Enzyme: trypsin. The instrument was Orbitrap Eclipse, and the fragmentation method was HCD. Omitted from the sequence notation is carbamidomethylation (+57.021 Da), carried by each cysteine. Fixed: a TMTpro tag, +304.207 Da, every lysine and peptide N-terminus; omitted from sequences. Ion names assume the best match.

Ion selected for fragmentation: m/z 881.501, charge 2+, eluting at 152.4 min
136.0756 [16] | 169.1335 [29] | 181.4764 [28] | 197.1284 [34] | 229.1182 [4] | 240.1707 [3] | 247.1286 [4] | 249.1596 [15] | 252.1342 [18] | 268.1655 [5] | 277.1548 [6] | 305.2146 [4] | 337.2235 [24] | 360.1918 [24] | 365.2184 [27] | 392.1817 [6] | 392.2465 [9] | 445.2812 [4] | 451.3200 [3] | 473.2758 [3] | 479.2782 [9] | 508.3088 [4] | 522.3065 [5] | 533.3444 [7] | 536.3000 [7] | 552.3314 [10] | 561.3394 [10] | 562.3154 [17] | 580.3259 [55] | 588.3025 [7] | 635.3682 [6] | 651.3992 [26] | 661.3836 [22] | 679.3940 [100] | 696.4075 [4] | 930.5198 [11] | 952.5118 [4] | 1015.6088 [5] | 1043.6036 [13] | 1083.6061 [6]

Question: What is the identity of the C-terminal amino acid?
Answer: The residue is leucine or isoleucine (L/I).

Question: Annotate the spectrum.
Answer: imm Y (136.0756), int(VP-CO) (169.1335), int(VP) (197.1284), y2-H2O (229.1182), y2 (247.1286), int(YL-CO) (249.1596), int(PPG) (252.1342), int(PGL) (268.1655), int(YL) (277.1548), tag ion (305.2146), int(PVY) (360.1918), int(PPGL) (365.2184), int(YLD) (392.1817), b1 (392.2465), int(LPVY) (473.2758), b2 (479.2782), a3 (552.3314), int(PPGLPV) (561.3394), b3-H2O (562.3154), b3 (580.3259), int(PVYLD) (588.3025), a4 (651.3992), b4-H2O (661.3836), b4 (679.3940), b7 (930.5198), a8 (1015.6088), b8 (1043.6036), y10 (1083.6061)

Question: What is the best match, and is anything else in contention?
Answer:
* SSTVPPGLPVYLDL	0.99

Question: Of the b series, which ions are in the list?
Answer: b1, b2, b3, b4, b7 and b8.